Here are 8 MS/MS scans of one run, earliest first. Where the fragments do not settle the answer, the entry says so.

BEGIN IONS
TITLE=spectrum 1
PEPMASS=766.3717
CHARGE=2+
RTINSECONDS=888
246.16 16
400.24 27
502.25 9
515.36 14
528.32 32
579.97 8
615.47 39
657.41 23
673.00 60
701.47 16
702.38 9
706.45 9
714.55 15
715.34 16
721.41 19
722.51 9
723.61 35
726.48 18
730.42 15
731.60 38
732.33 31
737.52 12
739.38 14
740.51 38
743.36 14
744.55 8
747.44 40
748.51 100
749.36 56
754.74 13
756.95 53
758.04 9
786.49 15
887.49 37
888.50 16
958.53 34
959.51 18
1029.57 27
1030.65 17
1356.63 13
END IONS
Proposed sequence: ADDAEAATEEKPKR with an M+1 precursor - firm, 99%
Mods: none | Theoretical neutral mass: 1529.7322 Da | Neutral mass: 1530.729 Da (M+1 peak)
Identified fragments:
m/z 673.00: y12++
m/z 756.95: p-H2O++
m/z 615.47: y11++
m/z 887.49: y7
m/z 958.53: y8
m/z 528.32: y4
m/z 1029.57: y9
m/z 400.24: y3
m/z 657.41: y5
m/z 721.41: y13-H2O++
m/z 959.51: y8 13C
m/z 1030.65: y9 13C
m/z 888.50: y7 13C
m/z 786.49: y6
m/z 730.42: y13++
m/z 515.36: y9++
m/z 1356.63: b13
m/z 502.25: b5
m/z 579.97: y10++

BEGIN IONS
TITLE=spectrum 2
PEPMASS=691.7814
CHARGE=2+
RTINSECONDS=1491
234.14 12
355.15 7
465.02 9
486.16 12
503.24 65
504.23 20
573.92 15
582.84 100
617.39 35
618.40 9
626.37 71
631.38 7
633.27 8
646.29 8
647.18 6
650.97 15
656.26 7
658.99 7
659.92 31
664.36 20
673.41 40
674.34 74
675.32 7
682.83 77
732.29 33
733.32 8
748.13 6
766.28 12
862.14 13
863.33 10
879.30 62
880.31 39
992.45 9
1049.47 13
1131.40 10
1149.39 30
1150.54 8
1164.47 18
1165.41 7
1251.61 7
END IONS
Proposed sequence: MSN[Deamidated]GIM[Oxidation]DNPGDSK - firm, 99%
Mods: deamidation on N3 and oxidation on M6 | Theoretical neutral mass: 1381.5490 Da | Neutral mass: 1381.548 Da
Identified fragments:
m/z 582.84: y11++
m/z 682.83: p-H2O++
m/z 626.37: y12++
m/z 503.24: y5
m/z 879.30: y8
m/z 617.39: y6
m/z 732.29: y7
m/z 1149.39: b11
m/z 504.23: b5
m/z 1164.47: y11
m/z 573.92: y11-H2O++
m/z 1049.47: y10
m/z 234.14: y2
m/z 766.28: b7
m/z 486.16: b5-H2O
m/z 1131.40: b11-H2O
m/z 992.45: y9
m/z 618.40: y6 13C
m/z 633.27: b6-H2O
m/z 733.32: y7 13C
m/z 1150.54: b11 13C
m/z 1165.41: y11 13C
m/z 1251.61: y12
m/z 748.13: b7-H2O

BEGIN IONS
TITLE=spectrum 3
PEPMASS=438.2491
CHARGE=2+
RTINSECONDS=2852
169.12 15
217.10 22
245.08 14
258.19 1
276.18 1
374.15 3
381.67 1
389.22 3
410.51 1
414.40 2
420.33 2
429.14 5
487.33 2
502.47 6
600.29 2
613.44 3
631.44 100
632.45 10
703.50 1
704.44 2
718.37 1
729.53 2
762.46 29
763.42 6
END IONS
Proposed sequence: IMELLEK - firm, 99%
Mods: none | Theoretical neutral mass: 874.4834 Da | Neutral mass: 874.484 Da
Identified fragments:
m/z 631.44: y5
m/z 762.46: y6
m/z 217.10: a2
m/z 245.08: b2
m/z 632.45: y5 13C
m/z 763.42: y6 13C
m/z 502.47: y4
m/z 429.14: p-H2O++
m/z 613.44: y5-H2O
m/z 374.15: b3
m/z 389.22: y3
m/z 729.53: b6
m/z 487.33: b4
m/z 276.18: y2

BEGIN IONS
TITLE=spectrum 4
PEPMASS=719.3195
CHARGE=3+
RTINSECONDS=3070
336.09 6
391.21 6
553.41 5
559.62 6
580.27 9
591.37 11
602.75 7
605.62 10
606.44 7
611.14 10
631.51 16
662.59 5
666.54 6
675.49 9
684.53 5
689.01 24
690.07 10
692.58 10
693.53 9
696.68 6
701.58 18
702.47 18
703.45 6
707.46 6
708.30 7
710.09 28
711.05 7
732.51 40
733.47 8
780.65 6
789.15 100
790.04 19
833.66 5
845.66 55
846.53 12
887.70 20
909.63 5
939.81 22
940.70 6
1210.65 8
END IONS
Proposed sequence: YDGMILSN[Deamidated]GVSSGMHESQSR - good, 95%
Mods: deamidation on N8 | Theoretical neutral mass: 2154.9310 Da | Neutral mass: 2154.937 Da
Identified fragments:
m/z 789.15: y15++
m/z 845.66: y16++
m/z 732.51: y14++
m/z 689.01: y13++
m/z 939.81: y18++
m/z 631.51: y12++
m/z 675.49: b6-H2O
m/z 580.27: b5
m/z 602.75: y11++
m/z 336.09: b3
m/z 707.46: b14++
m/z 553.41: y10++

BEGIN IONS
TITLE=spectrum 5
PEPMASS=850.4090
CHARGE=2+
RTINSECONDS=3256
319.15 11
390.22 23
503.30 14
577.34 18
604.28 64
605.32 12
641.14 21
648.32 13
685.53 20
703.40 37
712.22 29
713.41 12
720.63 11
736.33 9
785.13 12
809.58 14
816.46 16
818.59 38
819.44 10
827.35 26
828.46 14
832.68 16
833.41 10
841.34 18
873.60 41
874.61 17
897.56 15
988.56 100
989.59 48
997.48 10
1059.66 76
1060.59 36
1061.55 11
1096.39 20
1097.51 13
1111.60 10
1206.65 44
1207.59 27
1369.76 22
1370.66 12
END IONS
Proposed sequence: MGAAYM[Oxidation]AN[Deamidated]GLVTLAGSR - firm, 99%
Mods: oxidation on M6 and deamidation on N8 | Theoretical neutral mass: 1698.8069 Da | Neutral mass: 1698.803 Da
Identified fragments:
m/z 988.56: y10
m/z 1059.66: y11
m/z 604.28: y6
m/z 989.59: y10 13C
m/z 1206.65: y12
m/z 873.60: y9
m/z 703.40: y7
m/z 1060.59: y11 13C
m/z 712.22: b7
m/z 1207.59: y12 13C
m/z 827.35: b8
m/z 390.22: y4
m/z 1369.76: y13
m/z 641.14: b6
m/z 1096.39: b11
m/z 685.53: y13++ or y7-H2O
m/z 841.34: p-H2O++
m/z 874.61: y9 13C
m/z 816.46: y8
m/z 503.30: y5
m/z 828.46: b8 13C
m/z 1097.51: b11 13C
m/z 713.41: b7 13C
m/z 785.13: y16++
m/z 605.32: y6 13C
m/z 1370.66: y13 13C
m/z 319.15: y3
m/z 997.48: b10

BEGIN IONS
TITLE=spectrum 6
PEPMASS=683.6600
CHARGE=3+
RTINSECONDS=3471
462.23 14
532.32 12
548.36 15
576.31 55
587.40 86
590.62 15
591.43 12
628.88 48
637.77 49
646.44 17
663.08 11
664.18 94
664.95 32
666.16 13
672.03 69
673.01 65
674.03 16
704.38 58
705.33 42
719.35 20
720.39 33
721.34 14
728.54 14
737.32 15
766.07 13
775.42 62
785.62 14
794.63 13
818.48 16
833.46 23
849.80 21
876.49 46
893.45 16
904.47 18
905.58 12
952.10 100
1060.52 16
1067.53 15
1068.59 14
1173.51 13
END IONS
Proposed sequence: FN[Deamidated]AQGWGPSNLTAQGDSAVK - fair, 70% or FNAQ[Deamidated]GWGPSNLTAQGDSAVK - speculative, 15%
Neutral mass: 2047.958 Da
Identified fragments (first sequence):
m/z 952.10: b19++
m/z 587.40: b11++
m/z 775.42: y8
m/z 704.38: y7
m/z 576.31: y6
m/z 637.77: b12++
m/z 628.88: b12-H2O++
m/z 876.49: y9
m/z 1060.52: b10
m/z 737.32: b14++
m/z 785.62: y16-H2O++
m/z 728.54: b14-H2O++
m/z 462.23: b4
m/z 766.07: y15++ or b15++
m/z 794.63: y16++
m/z 1173.51: b11

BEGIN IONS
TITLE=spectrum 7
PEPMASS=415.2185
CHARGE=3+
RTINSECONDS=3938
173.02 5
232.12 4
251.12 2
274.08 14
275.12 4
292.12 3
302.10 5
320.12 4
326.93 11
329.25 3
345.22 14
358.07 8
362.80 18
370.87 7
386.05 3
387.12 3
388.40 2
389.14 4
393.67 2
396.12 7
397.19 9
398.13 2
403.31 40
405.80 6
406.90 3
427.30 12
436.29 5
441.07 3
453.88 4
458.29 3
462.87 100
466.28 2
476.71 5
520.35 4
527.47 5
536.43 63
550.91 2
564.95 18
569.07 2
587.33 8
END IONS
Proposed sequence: N[Deamidated]GFSIHEILGR - firm, 98%
Mods: deamidation on N1 | Theoretical neutral mass: 1242.6357 Da | Neutral mass: 1242.634 Da
Identified fragments:
m/z 462.87: y8++
m/z 536.43: y9++
m/z 362.80: y6++
m/z 564.95: y10++
m/z 345.22: y3
m/z 358.07: y9+++
m/z 587.33: y5
m/z 302.10: b3-H2O
m/z 173.02: b2
m/z 520.35: b5
m/z 232.12: y2
m/z 389.14: b4-H2O
m/z 320.12: b3
m/z 458.29: y4
m/z 292.12: a3
m/z 329.25: b6++
m/z 393.67: b7++

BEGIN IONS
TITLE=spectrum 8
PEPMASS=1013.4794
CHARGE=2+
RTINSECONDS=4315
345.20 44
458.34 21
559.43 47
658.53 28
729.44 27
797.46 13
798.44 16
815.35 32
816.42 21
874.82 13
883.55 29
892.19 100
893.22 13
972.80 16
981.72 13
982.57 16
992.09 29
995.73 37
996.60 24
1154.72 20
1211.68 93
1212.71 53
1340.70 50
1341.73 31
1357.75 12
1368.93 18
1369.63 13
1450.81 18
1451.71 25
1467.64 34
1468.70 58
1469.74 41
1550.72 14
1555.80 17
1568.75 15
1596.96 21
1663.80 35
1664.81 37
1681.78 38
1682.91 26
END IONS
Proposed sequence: N[Deamidated]QWQQEGFDYAVTLPTK - fair, 65% or NQ[Deamidated]WQQEGFDYAVTLPTK - speculative, 20% or NQWQ[Deamidated]QEGFDYAVTLPTK - speculative, 5% or NQWQQ[Deamidated]EGFDYAVTLPTK - speculative, 5%
Neutral mass: 2024.944 Da
Identified fragments (first sequence):
m/z 892.19: y15++
m/z 1211.68: y11
m/z 1468.70: y13
m/z 1212.71: y11 13C
m/z 1340.70: y12
m/z 559.43: y5
m/z 345.20: y3
m/z 1469.74: y13 13C
m/z 1681.78: b14
m/z 1664.81: b14-H2O 13C
m/z 1663.80: b14-H2O
m/z 1467.64: b12
m/z 815.35: b6
m/z 1341.73: y12 13C
m/z 658.53: y6
m/z 729.44: y7
m/z 1682.91: b14 13C
m/z 1451.71: y13-NH3
m/z 1596.96: y14
m/z 458.34: y4
m/z 816.42: b6 13C
m/z 1154.72: y10
m/z 798.44: b6-NH3
m/z 1568.75: b13
m/z 1550.72: b13-H2O
m/z 797.46: b6-H2O

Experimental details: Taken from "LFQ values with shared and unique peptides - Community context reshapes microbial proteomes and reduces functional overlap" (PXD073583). Cell pellets sonicated, proteins separated by SDS-PAGE with in-gel digestion, or S-Trap plus basic pH reversed-phase fractionation for pairwise pellets; supernatants enriched with StrataClean beads then gel. C18 nanoLC, CID data-dependent MS/MS on LTQ Orbitrap, Velos Pro or Elite. Recorded for this sample: medium: YCFA medium. Proteolysis was carried out with trypsin. For these spectra the fragmentation method was CID. Fragment masses are of low resolution, good to about 0.5 m/z.